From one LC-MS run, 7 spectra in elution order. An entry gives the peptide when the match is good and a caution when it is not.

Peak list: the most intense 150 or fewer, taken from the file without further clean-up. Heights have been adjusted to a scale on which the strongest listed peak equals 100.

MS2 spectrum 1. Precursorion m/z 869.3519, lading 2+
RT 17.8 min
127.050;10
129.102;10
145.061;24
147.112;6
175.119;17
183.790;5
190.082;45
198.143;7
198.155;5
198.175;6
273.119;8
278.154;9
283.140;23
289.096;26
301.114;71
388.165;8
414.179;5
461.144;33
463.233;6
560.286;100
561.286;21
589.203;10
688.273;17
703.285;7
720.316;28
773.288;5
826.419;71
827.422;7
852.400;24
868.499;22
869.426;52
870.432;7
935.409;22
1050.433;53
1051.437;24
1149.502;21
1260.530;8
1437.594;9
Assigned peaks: 129.102 [y1-H2O], 145.061 [a1], 147.112 [y1], 273.119 [a2], 278.154 [y2], 283.140 [int(PGQ)], 289.096 [int(QC[Carbamidomethyl])], 301.114 [b2], 388.165 [int(C[Carbamidomethyl]QV)], 414.179 [int(PGQM)], 461.144 [b3], 463.233 [y4], 560.286 [y5], 561.286 [y5 M+1], 589.203 [b4], 688.273 [b5], 703.285 [y6-NH3], 720.316 [y6], 935.409 [y8], 1050.433 [y9], 1051.437 [y9 M+1], 1149.502 [y10], 1260.530 [y11-NH3], 1437.594 [y12]
First choice: [Carbamidomethyl]-DQC[Carbamidomethyl]QVDSQC[Carbamidomethyl]PGQMK [70%]; alternatively other [30%]

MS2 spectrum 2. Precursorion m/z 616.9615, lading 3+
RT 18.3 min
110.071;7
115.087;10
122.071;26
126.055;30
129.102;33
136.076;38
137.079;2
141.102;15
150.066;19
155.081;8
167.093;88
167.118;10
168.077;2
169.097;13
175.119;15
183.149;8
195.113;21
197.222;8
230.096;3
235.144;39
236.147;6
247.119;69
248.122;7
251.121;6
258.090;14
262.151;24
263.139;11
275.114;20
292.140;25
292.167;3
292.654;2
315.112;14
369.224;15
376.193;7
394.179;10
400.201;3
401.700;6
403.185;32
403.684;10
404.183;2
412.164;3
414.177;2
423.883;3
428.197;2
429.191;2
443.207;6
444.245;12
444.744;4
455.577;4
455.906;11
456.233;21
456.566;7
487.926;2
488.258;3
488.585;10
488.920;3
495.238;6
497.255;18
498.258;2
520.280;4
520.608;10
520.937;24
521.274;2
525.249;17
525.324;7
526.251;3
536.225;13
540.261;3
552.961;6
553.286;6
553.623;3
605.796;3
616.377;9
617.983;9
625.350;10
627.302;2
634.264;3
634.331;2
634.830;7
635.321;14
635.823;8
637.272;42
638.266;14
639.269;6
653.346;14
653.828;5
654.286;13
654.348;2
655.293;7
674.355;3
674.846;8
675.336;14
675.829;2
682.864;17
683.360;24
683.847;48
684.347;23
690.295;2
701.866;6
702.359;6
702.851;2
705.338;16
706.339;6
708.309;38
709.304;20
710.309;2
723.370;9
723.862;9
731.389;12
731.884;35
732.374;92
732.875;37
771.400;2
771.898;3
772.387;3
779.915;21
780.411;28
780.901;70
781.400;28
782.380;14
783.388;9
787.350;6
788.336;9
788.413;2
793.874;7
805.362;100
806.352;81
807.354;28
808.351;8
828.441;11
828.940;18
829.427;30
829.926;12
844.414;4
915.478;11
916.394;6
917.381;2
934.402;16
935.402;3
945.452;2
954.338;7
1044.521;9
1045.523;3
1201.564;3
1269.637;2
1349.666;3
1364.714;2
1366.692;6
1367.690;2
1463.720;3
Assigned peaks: 136.076 [immonium Y], 137.079 [immonium Y M+1], 175.119 [y1], 235.144 [a2], 236.147 [a2 M+1], 262.151 [y2], 263.139 [b2], 315.112 [int(PC[Carbamidomethyl]G)], 376.193 [y3], 394.179 [y7-H2O++], 401.700 [b7++], 403.185 [y7++], 403.684 [y7++ M+1], 404.183 [y7++ M+2], 412.164 [int(PC[Carbamidomethyl]GP)], 428.197 [int(C[Carbamidomethyl]GPI)], 443.207 [int(KPC[Carbamidomethyl]G)], 525.249 [int(PC[Carbamidomethyl]GPI)], 526.251 [int(PC[Carbamidomethyl]GPI) M+1], 536.225 [y4], 637.272 [y5], 690.295 [y6-H2O], 705.338 [b6], 706.339 [b6 M+1], 708.309 [y6], 787.350 [y7-H2O], 788.336 [y7-NH3], 793.874 [y14++], 805.362 [y7], 915.478 [b8], 916.394 [y8-H2O], 917.381 [y8-NH3], 934.402 [y8], 935.402 [y8 M+1], 1044.521 [b9], 1045.523 [b9 M+1], 1201.564 [y11]
First choice: VYKPC[Carbamidomethyl]GPIQ[Deamidated]PATC[Carbamidomethyl]NSR [99%]
Protein: Mucin-5B (MUC5B, Q9HC84)

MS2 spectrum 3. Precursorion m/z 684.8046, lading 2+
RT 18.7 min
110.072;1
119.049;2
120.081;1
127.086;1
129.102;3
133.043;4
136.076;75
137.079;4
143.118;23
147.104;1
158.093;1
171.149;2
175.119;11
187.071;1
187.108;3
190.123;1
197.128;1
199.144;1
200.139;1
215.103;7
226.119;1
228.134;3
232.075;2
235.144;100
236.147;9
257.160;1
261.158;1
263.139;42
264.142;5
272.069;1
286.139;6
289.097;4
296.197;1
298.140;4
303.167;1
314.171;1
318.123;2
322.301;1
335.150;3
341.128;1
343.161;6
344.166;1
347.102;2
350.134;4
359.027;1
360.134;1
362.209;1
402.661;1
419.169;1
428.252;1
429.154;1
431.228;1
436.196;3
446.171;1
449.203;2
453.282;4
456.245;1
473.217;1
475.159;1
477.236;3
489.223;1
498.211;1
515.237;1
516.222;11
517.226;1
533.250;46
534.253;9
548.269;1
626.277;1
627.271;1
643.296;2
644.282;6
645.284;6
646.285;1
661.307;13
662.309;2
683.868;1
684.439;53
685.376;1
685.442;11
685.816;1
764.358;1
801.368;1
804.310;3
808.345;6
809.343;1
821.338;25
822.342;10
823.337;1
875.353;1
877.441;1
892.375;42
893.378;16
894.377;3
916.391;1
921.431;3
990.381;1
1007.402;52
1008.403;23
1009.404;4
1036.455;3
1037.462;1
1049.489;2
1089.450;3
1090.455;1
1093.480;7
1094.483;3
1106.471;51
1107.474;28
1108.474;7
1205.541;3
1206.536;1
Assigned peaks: 133.043 [immonium C(cam)], 136.076 [immonium Y], 137.079 [immonium Y M+1], 158.093 [y1-NH3], 171.149 [int(VV-CO)], 175.119 [y1], 187.071 [int(DA)], 187.108 [int(VD-CO)], 199.144 [int(VV)], 215.103 [int(VD)], 226.119 [int(QP)], 232.075 [int(AC[Carbamidomethyl])], 235.144 [a2], 236.147 [a2 M+1], 263.139 [b2], 264.142 [b2 M+1], 286.139 [int(VDA)], 289.097 [int(C[Carbamidomethyl]Q)], 314.171 [int(VVD)], 318.123 [y2-NH3], 335.150 [y2], 347.102 [int(DAC[Carbamidomethyl])], 360.134 [int(AC[Carbamidomethyl]Q)], 362.209 [b3], 402.661 [y6-NH3++], 419.169 [y3-NH3], 436.196 [y3], 446.171 [int(VDAC[Carbamidomethyl])], 475.159 [int(DAC[Carbamidomethyl]Q)], 477.236 [b4], 515.237 [y4-H2O], 516.222 [y4-NH3], 517.226 [y4-NH3 M+1], 533.250 [y4], 534.253 [y4 M+1], 548.269 [b5], 643.296 [y5-H2O], 644.282 [y5-NH3], 661.307 [y5], 662.309 [y5 M+1], 804.310 [y6-NH3], 821.338 [y6], 822.342 [y6 M+1], 875.353 [y7-NH3], 892.375 [y7], 893.378 [y7 M+1], 894.377 [y7 M+2], 916.391 [b8-NH3], 990.381 [y8-NH3], 1007.402 [y8], 1008.403 [y8 M+1], 1009.404 [y8 M+2], 1089.450 [y9-NH3], 1090.455 [y9-NH3 M+1], 1106.471 [y9], 1107.474 [y9 M+1], 1108.474 [y9 M+2], 1205.541 [y10], 1206.536 [y10 M+1]
First choice: YVVDAC[Carbamidomethyl]QPTC[Carbamidomethyl]R [99%]
Protein: Mucin-5B (MUC5B, Q9HC84)

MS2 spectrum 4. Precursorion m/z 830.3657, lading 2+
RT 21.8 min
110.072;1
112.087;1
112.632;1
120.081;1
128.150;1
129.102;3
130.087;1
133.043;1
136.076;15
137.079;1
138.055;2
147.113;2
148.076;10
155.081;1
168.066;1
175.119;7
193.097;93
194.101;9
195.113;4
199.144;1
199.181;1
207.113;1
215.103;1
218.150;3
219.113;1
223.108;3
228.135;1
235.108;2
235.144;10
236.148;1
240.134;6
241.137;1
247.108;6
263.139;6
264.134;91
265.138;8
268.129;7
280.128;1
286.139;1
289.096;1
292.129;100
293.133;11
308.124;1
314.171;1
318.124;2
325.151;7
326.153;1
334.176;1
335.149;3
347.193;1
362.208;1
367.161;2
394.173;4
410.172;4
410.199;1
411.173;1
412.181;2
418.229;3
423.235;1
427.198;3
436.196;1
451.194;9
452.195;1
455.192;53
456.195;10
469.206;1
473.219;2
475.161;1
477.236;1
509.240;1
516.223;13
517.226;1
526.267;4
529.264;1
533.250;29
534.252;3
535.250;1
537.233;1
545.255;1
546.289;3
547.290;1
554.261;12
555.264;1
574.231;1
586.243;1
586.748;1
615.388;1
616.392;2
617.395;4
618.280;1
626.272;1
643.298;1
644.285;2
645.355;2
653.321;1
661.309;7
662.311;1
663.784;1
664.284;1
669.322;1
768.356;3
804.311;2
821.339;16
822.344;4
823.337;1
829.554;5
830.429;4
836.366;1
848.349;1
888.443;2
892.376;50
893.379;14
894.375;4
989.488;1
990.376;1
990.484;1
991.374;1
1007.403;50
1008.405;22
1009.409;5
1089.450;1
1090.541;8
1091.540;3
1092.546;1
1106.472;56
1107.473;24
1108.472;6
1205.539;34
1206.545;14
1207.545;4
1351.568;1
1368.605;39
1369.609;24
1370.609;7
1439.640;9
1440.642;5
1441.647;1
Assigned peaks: 112.087 [immonium R-NH3], 133.043 [immonium C(cam)], 136.076 [immonium Y], 137.079 [immonium Y M+1], 175.119 [y1], 193.097 [a1], 194.101 [a1 M+1], 199.144 [int(VV)], 207.113 [int(AY-CO)], 215.103 [int(VD)], 235.108 [int(AY)], 235.144 [int(YV-CO)], 236.148 [int(YV-CO) M+1], 263.139 [int(YV)], 264.134 [a2], 265.138 [a2 M+1], 286.139 [int(VDA)], 289.096 [int(C[Carbamidomethyl]Q)], 292.129 [b2], 293.133 [b2 M+1], 314.171 [int(VVD)], 318.124 [y2-NH3], 334.176 [int(AYV)], 335.149 [y2], 362.208 [int(YVV)], 427.198 [a3], 436.196 [y3], 455.192 [b3], 456.195 [b3 M+1], 475.161 [int(DAC[Carbamidomethyl]Q)], 477.236 [int(YVVD)], 516.223 [y4-NH3], 517.226 [y4-NH3 M+1], 526.267 [a4], 533.250 [y4], 534.252 [y4 M+1], 535.250 [y4 M+2], 554.261 [b4], 555.264 [b4 M+1], 643.298 [y5-H2O], 644.285 [y5-NH3], 661.309 [y5], 662.311 [y5 M+1], 768.356 [b6], 804.311 [y6-NH3], 821.339 [y6], 822.344 [y6 M+1], 892.376 [y7], 893.379 [y7 M+1], 894.375 [y7 M+2], 990.376 [y8-NH3], 991.374 [y8-NH3 M+1], 1007.403 [y8], 1008.405 [y8 M+1], 1009.409 [y8 M+2], 1089.450 [y9-NH3], 1106.472 [y9], 1107.473 [y9 M+1], 1108.472 [y9 M+2], 1205.539 [y10], 1206.545 [y10 M+1], 1207.545 [y10 M+2], 1351.568 [y11-NH3], 1368.605 [y11], 1369.609 [y11 M+1], 1370.609 [y11 M+2], 1439.640 [y12], 1440.642 [y12 M+1], 1441.647 [y12 M+2]
First choice: [Carbamidomethyl]-YAYVVDAC[Carbamidomethyl]QPTC[Carbamidomethyl]R [85%]; alternatively other [15%]
Protein: Mucin-5B (MUC5B, Q9HC84)

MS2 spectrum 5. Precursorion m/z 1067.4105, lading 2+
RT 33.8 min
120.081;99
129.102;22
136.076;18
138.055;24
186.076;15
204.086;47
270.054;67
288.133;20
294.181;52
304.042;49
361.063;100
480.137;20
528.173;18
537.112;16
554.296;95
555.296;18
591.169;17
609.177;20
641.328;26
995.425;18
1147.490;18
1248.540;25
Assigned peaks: 120.081 [immonium F], 129.102 [y1-H2O], 136.076 [immonium Y], 294.181 [y2], 304.042 [b2], 361.063 [b3], 554.296 [y4], 555.296 [y4 M+1], 591.169 [b5-H2O], 609.177 [b5], 641.328 [y5], 1147.490 [y9], 1248.540 [y10]
First choice: C[Pyro-carbamidomethyl]C[Carbamidomethyl]GFTNYTDFEDSPYFK [90%]
Protein: Tetraspanin-1 (TSPAN1, O60635)

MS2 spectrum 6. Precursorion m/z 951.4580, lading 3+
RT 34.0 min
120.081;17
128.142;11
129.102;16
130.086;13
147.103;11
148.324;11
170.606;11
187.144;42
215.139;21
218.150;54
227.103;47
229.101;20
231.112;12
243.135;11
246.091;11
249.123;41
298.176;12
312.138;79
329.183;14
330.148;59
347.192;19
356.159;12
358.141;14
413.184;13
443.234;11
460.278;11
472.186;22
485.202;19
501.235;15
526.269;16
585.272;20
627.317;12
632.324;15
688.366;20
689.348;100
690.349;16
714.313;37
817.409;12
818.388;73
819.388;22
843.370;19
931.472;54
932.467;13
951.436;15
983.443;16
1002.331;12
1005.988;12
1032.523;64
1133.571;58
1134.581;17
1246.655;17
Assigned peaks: 120.081 [immonium F], 129.102 [y1-H2O], 130.086 [y1-NH3], 187.144 [int(TL-CO)], 215.139 [int(TL)], 218.150 [y2], 227.103 [int(PE)], 229.101 [int(PM)], 243.135 [int(LE)], 246.091 [int(MN)], 249.123 [a2], 298.176 [int(VTP)], 312.138 [int(TPM-H2O)], 329.183 [y3-H2O], 330.148 [int(TPM)], 347.192 [y3], 356.159 [b3-H2O], 358.141 [int(PEM)], 443.234 [int(PMTL)], 460.278 [y4], 472.186 [int(PEMN)], 485.202 [b4-H2O], 585.272 [int(PEMNL)], 632.324 [y6], 689.348 [y7], 690.349 [y7 M+1], 714.313 [int(PEMNLE)], 818.388 [y8], 819.388 [y8 M+1], 843.370 [b7-H2O], 931.472 [y9], 932.467 [y9 M+1], 1032.523 [y10], 1133.571 [y11], 1134.581 [y11 M+1], 1246.655 [y12]
First choice: EFPEMNLESVTPMTLTTLEGGN[Deamidated]LEAK [85%]; alternatively other [15%]
Protein: Lipocalin-1 (LCN1, P31025)

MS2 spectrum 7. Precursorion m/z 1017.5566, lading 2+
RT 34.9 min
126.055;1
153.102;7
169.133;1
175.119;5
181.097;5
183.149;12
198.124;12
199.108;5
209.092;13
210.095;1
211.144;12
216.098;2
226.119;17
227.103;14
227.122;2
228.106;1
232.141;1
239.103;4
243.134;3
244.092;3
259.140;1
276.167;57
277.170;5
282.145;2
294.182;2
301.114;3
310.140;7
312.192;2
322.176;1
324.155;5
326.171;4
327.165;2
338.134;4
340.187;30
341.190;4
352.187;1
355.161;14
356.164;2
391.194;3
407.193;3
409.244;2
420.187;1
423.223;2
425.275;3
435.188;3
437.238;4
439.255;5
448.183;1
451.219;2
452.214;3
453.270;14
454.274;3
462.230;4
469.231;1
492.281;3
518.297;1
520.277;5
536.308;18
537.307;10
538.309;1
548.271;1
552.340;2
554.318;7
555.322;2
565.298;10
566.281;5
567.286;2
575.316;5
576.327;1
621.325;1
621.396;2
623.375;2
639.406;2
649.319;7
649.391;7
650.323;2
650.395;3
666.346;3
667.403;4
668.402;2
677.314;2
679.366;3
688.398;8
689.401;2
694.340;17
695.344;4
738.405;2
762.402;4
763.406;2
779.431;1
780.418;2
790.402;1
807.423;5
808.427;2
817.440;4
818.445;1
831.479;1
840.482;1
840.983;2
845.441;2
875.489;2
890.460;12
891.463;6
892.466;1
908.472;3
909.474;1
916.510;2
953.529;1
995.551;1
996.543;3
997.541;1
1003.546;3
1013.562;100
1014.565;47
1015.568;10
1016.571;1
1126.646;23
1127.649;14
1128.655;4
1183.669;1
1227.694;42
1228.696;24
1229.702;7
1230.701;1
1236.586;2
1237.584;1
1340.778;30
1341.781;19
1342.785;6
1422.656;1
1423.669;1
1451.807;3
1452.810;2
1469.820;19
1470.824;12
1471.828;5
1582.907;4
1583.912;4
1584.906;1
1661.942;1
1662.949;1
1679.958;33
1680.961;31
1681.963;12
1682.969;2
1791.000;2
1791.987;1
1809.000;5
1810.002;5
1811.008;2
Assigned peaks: 175.119 [y1], 183.149 [int(PL-CO)], 198.124 [a2], 199.108 [int(PE-CO)], 209.092 [int(PE-H2O)], 210.095 [int(PE-H2O) M+1], 211.144 [int(PL)], 226.119 [b2], 227.103 [int(PE)], 227.122 [b2 M+1], 228.106 [int(PE) M+1], 243.134 [int(LE)], 259.140 [y2-NH3], 276.167 [y2], 277.170 [y2 M+1], 294.182 [int(TLP-H2O)], 312.192 [int(TLP)], 322.176 [int(EPL-H2O)], 324.155 [int(PEP)], 326.171 [int(PVE)], 327.165 [a3], 340.187 [int(EPL)], 341.190 [int(EPL) M+1], 355.161 [b3], 356.164 [b3 M+1], 391.194 [y3], 425.275 [int(LTLP)], 437.238 [int(PEPL)], 439.255 [int(LPVE)], 452.214 [b4], 453.270 [int(PLEL)], 454.274 [int(PLEL) M+1], 462.230 [y4], 469.231 [int(EPLE)], 537.307 [a5], 538.309 [a5 M+1], 552.340 [int(PVELL)], 554.318 [int(PLELT)], 555.322 [int(PLELT) M+1], 565.298 [b5], 566.281 [int(PEPLE)], 567.286 [int(PEPLE) M+1], 575.316 [y5], 623.375 [int(PVELLA)], 666.346 [a6], 667.403 [int(PLELTL)], 668.402 [int(PLELTL) M+1], 679.366 [int(PEPLEL)], 688.398 [y6], 689.401 [y6 M+1], 694.340 [b6], 695.344 [b6 M+1], 779.431 [a7], 807.423 [b7], 808.427 [b7 M+1], 817.440 [y7], 818.445 [y7 M+1], 831.479 [y15-H2O++], 840.482 [y15++], 840.983 [y15++ M+1], 890.460 [b8-H2O], 891.463 [b8-H2O M+1], 892.466 [b8-H2O M+2], 908.472 [b8], 909.474 [b8 M+1], 916.510 [y8], 953.529 [y17++], 995.551 [y9-H2O], 996.543 [y9-NH3], 997.541 [y9-NH3 M+1], 1003.546 [b9-H2O], 1013.562 [y9], 1014.565 [y9 M+1], 1015.568 [y9 M+2], 1016.571 [y9 M+3], 1126.646 [y10], 1127.649 [y10 M+1], 1128.655 [y10 M+2], 1227.694 [y11], 1228.696 [y11 M+1], 1229.702 [y11 M+2], 1230.701 [y11 M+3], 1340.778 [y12], 1341.781 [y12 M+1], 1342.785 [y12 M+2], 1451.807 [y13-H2O], 1452.810 [y13-H2O M+1], 1469.820 [y13], 1470.824 [y13 M+1], 1471.828 [y13 M+2], 1582.907 [y14], 1583.912 [y14 M+1], 1584.906 [y14 M+2], 1661.942 [y15-H2O], 1662.949 [y15-H2O M+1], 1679.958 [y15], 1680.961 [y15 M+1], 1681.963 [y15 M+2], 1682.969 [y15 M+3], 1791.000 [y16-H2O], 1809.000 [y16], 1810.002 [y16 M+1], 1811.008 [y16 M+2]
First choice: [Carbamidomethyl]-APEPLELTLPVELLADTR [60%]; alternatively other [40%]

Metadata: In terms of species, the sample is from Homo sapiens. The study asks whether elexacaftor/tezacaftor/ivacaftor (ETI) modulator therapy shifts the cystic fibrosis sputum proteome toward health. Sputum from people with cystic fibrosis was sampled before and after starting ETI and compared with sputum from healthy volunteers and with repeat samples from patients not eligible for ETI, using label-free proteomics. The sample: material: sputum. The protease here was trypsin. The mass spectrometer was Q Exactive HF.